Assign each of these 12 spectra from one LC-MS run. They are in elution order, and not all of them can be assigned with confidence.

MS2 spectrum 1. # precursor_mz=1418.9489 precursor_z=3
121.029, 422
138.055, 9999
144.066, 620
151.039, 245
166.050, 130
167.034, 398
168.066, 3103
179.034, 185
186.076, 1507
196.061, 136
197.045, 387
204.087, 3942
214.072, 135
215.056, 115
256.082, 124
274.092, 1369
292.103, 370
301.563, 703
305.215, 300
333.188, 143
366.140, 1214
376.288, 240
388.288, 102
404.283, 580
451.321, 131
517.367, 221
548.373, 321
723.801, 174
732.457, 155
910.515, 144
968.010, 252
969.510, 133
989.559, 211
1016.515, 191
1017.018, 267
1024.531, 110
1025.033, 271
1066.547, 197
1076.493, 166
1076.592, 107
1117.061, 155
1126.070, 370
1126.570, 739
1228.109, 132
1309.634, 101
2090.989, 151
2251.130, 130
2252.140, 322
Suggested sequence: [TMTpro]-VLTNQESPYQN[Glycan:HexNAc4Hex5NeuAc2]HTGR picked at isotope +2
Chance of being right: 0.90
Mods: a TMTpro tag on the N-terminus and an N-glycan of composition HexNAc4Hex5NeuAc2 on N11 | Share of listed intensity explained: 82% | Source protein: Complement C1q subcomponent subunit A (C1qa, P98086) | Organism: Mus musculus
Annotated peaks: {"HexNAc fragment oxonium": 138.055, "HexNAc oxonium": 204.087, "HexNAc-2H2O oxonium": 168.066, "HexNAc-H2O oxonium": 186.076, "NeuAc-H2O oxonium": 274.092, "HexHexNAc oxonium": 366.140, "Y1++ iso1": 1126.570, "HexNAc fragment oxonium": 144.066, "b1": 404.283, "NeuAc oxonium": 292.103, "Y1++": 1126.070, "Y1 iso1": 2252.140, "whole tag": 305.215, "Y0++ iso1": 1025.033, "a1": 376.288, "b2": 517.367, "b6": 989.559, "b4": 732.457, "y3": 333.188, "Y1": 2251.130, "Y0++": 1024.531, "b7": 1076.592}

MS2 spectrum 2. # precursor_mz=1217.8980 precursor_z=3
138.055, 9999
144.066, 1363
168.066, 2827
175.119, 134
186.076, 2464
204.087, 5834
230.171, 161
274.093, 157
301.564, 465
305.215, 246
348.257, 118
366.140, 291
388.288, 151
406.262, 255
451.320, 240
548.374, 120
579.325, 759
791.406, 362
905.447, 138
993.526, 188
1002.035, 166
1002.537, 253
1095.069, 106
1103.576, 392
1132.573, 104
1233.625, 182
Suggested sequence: [TMTpro]-THNLTNLNPDLQYR, glycosylated (about 1648 Da of glycan, composition uncertain), taking the precursor as the M+1 isotope peak
Chance of being right: 0.90
Annotated peaks: {"HexNAc fragment oxonium": 138.055, "HexNAc oxonium": 204.087, "HexNAc-2H2O oxonium": 168.066, "HexNAc-H2O oxonium": 186.076, "HexNAc fragment oxonium": 144.066, "y4": 579.325, "Y1++": 1103.576, "y6": 791.406, "HexHexNAc oxonium": 366.140, "b1": 406.262, "Y0++ iso1": 1002.537, "whole tag": 305.215, "y10": 1233.625, "Y0++": 1002.035, "y7": 905.447, "y1": 175.119, "y9": 1132.573}

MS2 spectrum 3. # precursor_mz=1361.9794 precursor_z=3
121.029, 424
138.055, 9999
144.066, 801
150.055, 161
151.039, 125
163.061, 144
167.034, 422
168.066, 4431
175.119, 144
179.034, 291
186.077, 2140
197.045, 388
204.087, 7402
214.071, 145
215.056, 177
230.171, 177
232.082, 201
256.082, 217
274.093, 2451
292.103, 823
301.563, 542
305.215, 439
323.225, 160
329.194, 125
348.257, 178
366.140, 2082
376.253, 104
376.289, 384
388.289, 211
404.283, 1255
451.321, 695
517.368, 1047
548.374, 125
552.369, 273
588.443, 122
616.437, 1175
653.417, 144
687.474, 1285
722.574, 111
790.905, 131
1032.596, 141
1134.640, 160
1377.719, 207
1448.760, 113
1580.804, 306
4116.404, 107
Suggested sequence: unassigned

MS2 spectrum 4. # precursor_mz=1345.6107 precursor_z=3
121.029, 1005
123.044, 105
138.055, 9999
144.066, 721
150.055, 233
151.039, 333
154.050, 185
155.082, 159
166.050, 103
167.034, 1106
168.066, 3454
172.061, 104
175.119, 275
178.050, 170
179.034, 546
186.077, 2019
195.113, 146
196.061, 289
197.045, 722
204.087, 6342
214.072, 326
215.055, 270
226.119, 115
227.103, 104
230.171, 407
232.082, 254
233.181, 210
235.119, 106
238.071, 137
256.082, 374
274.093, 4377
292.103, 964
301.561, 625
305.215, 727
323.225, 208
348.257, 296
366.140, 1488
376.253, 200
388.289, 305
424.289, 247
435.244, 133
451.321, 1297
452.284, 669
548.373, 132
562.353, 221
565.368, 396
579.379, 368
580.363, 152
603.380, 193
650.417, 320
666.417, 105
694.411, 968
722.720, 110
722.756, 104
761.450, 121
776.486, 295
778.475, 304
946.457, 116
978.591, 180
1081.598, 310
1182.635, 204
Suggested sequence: unidentified

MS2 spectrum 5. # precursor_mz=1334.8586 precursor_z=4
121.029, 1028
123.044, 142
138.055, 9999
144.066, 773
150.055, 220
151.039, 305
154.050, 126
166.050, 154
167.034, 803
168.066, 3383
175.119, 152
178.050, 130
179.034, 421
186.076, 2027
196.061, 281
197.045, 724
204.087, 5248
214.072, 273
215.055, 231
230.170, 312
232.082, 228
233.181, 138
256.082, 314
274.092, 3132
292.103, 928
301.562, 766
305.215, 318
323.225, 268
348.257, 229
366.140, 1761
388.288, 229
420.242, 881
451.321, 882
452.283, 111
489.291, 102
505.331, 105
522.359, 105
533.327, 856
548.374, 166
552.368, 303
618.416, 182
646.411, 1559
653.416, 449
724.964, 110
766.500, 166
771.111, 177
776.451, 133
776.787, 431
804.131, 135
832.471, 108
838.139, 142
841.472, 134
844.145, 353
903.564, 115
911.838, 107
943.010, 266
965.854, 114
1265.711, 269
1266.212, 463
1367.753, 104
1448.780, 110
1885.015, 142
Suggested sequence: [TMTpro]-DLIPPHVNFSHLTTK[TMTpro] plus an N-glycan near 3009 Da; its composition is open
Chance of being right: 0.90
Annotated peaks: {"HexNAc fragment oxonium": 138.055, "HexNAc oxonium": 204.087, "HexNAc-2H2O oxonium": 168.066, "NeuAc-H2O oxonium": 274.092, "HexNAc-H2O oxonium": 186.076, "HexHexNAc oxonium": 366.140, "b3": 646.411, "NeuAc oxonium": 292.103, "y1": 451.321, "b1": 420.242, "b2": 533.327, "HexNAc fragment oxonium": 144.066, "Y1++ iso1": 1266.212, "y3": 653.416, "Y1+++": 844.145, "whole tag": 305.215, "y2": 552.368, "Y1++": 1265.711, "a3": 618.416, "y4": 766.500, "y12++": 841.472, "Y0+++": 776.451, "y5": 903.564, "Y3+++": 965.854, "y5++": 452.283, "y12-H2O++": 832.471, "Y2+++": 911.838, "a2": 505.331, "b6++": 489.291}

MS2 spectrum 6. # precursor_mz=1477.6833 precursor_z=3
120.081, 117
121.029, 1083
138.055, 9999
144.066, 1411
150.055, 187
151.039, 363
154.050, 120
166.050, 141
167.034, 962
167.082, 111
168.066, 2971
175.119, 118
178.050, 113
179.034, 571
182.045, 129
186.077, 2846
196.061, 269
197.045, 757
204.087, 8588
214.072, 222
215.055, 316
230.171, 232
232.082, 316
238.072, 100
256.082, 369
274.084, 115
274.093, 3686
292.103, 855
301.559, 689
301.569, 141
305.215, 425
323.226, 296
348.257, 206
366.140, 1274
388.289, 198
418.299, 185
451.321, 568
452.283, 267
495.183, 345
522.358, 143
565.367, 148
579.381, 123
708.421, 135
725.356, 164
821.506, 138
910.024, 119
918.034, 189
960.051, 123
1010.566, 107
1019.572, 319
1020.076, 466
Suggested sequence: [TMTpro]-FINSTFLEQK[TMTpro] carrying about 2596 Da of N-glycan of unsettled composition
Chance of being right: 0.90
Annotated peaks: {"HexNAc fragment oxonium": 138.055, "HexNAc oxonium": 204.087, "NeuAc-H2O oxonium": 274.093, "HexNAc-2H2O oxonium": 168.066, "HexNAc-H2O oxonium": 186.077, "HexNAc fragment oxonium": 144.066, "HexHexNAc oxonium": 366.140, "NeuAc oxonium": 292.103, "y1": 451.321, "Y1++ iso1": 1020.076, "whole tag": 305.215, "Y1++": 1019.572, "b1": 452.283, "Y0++": 918.034, "b2": 565.367, "y4": 821.506, "y3": 708.421, "y2": 579.381, "immonium F": 120.081}

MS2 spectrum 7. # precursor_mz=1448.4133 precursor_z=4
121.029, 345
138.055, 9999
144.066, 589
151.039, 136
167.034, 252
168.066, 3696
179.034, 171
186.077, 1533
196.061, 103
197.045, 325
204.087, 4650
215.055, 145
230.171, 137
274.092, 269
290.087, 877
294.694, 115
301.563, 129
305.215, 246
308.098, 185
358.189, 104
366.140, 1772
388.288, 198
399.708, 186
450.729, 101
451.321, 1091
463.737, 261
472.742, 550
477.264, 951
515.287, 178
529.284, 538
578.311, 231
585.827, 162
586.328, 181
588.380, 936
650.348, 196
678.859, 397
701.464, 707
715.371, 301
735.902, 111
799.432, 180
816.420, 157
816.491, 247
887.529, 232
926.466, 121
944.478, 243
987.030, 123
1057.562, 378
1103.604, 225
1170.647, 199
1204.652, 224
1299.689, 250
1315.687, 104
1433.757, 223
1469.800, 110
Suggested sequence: unknown

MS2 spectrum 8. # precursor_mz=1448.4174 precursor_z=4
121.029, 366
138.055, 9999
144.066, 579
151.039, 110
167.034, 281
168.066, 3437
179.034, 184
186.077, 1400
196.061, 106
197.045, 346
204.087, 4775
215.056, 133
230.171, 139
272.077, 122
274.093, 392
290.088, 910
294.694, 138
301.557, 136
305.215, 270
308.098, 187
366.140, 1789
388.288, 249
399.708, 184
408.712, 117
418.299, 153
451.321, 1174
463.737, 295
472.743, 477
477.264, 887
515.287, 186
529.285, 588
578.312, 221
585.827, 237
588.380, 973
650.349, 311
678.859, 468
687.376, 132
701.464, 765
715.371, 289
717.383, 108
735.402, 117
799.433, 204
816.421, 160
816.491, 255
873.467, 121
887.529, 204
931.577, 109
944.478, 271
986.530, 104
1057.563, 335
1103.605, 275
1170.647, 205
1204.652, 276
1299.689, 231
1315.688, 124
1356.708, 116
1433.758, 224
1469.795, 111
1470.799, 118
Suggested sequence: not identified

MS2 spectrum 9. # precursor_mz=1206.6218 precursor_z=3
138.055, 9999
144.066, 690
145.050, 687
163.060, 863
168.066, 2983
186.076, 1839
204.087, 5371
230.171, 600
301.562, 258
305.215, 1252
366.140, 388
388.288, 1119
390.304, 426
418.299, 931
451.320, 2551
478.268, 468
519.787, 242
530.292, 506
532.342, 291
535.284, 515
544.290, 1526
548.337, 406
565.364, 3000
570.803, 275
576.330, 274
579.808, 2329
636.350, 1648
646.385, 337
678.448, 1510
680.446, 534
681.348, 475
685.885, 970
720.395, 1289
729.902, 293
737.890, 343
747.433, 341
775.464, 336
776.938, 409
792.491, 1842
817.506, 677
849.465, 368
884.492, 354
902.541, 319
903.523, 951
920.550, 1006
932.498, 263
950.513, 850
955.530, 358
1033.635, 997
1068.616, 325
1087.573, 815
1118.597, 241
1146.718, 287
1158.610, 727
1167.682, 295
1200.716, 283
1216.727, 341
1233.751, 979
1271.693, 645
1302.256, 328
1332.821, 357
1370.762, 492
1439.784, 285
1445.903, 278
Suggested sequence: [TMTpro]-IN[Glycan:HexNAc2Hex5]NTHALVSLLQNLNK[TMTpro] picked at isotope +1
Chance of being right: 0.90
Mods: a TMTpro tag on the N-terminus, an N-glycan of composition HexNAc2Hex5 on N2 and a TMTpro tag on K16 | Share of listed intensity explained: 67% | Source protein: Cadherin-13 (Cdh13, Q9WTR5) | Organism: Mus musculus
Annotated peaks: {"HexNAc fragment oxonium": 138.055, "HexNAc oxonium": 204.087, "y2": 565.364, "HexNAc-2H2O oxonium": 168.066, "y1": 451.320, "y4": 792.491, "HexNAc-H2O oxonium": 186.076, "y3": 678.448, "whole tag": 305.215, "y5": 920.550, "y6": 1033.635, "y8": 1233.751, "y5-NH3": 903.523, "b1": 418.299, "HexNAc fragment oxonium": 144.066, "b6++": 478.268, "a1": 390.304, "y2-NH3": 548.337, "HexHexNAc oxonium": 366.140, "b6": 955.530, "y9": 1332.821, "b5": 884.492, "b4": 747.433, "y8-NH3": 1216.727, "b3": 646.385, "y4-NH3": 775.464, "Y1++": 1302.256, "b7": 1068.616, "b8": 1167.682, "b2": 532.342, "y7": 1146.718, "Y0++": 1200.716, "y10": 1445.903}

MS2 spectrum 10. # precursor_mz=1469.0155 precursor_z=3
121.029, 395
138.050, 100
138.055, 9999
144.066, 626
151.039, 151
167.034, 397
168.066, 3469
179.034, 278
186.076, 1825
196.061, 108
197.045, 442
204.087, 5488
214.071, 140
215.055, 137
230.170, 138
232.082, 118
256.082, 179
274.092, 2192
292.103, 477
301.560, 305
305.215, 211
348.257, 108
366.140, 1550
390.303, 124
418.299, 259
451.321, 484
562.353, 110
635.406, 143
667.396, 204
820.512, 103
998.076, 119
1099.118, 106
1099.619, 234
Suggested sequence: unassigned

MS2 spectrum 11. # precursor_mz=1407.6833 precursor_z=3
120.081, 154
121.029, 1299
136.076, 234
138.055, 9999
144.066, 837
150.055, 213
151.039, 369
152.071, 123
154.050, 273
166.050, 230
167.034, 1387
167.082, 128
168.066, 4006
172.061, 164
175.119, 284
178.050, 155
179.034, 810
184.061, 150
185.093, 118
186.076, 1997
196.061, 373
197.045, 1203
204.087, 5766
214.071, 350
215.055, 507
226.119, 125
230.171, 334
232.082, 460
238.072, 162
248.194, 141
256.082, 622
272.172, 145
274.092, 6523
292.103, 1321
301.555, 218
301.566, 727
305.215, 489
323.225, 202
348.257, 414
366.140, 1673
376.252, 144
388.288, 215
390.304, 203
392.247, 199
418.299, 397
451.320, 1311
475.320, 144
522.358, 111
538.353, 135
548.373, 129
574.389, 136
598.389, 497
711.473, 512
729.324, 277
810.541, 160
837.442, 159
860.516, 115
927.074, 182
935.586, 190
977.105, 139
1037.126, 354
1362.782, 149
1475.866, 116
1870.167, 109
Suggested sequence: [TMTpro]-LGVTNASLVLFK[TMTpro] with an N-glycan of about 2351 Da, composition not settled
Chance of being right: 0.90
Annotated peaks: {"HexNAc fragment oxonium": 138.055, "NeuAc-H2O oxonium": 274.092, "HexNAc oxonium": 204.087, "HexNAc-2H2O oxonium": 168.066, "HexNAc-H2O oxonium": 186.076, "HexHexNAc oxonium": 366.140, "NeuAc oxonium": 292.103, "y1": 451.320, "HexNAc fragment oxonium": 144.066, "y3": 711.473, "y2": 598.389, "whole tag": 305.215, "b1": 418.299, "Y1++": 1037.126, "a1": 390.304, "Y0++": 935.586, "y4": 810.541, "immonium F": 120.081, "b2": 475.320, "b3": 574.389, "b6": 860.516, "Y0": 1870.167}

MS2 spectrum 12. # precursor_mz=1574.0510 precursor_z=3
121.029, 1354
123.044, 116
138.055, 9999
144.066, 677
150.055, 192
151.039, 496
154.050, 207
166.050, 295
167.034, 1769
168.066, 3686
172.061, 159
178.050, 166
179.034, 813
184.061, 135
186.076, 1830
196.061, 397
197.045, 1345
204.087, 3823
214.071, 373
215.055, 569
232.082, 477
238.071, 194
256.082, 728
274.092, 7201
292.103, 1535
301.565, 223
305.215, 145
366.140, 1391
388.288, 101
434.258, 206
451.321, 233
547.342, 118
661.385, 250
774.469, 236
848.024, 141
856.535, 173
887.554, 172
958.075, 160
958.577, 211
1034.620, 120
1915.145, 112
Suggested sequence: [TMTpro]-ELNILFLNK[TMTpro], glycosylated (about 3008 Da of glycan, composition uncertain)
Chance of being right: 0.90
Annotated peaks: {"HexNAc fragment oxonium": 138.055, "NeuAc-H2O oxonium": 274.092, "HexNAc oxonium": 204.087, "HexNAc-2H2O oxonium": 168.066, "HexNAc-H2O oxonium": 186.076, "NeuAc oxonium": 292.103, "HexHexNAc oxonium": 366.140, "HexNAc fragment oxonium": 144.066, "b3": 661.385, "b4": 774.469, "y1": 451.321, "Y1++ iso1": 958.577, "b1": 434.258, "Y0++": 856.535, "b5": 887.554, "Y1++": 958.075, "whole tag": 305.215, "b6": 1034.620, "b2": 547.342, "Y1": 1915.145}

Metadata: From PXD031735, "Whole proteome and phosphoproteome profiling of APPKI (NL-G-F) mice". Species sampled: Mus musculus. Experimental condition: material: brain. Enzyme: trypsin. Mass spectrometer: Q Exactive HF. Fragmentation method: HCD.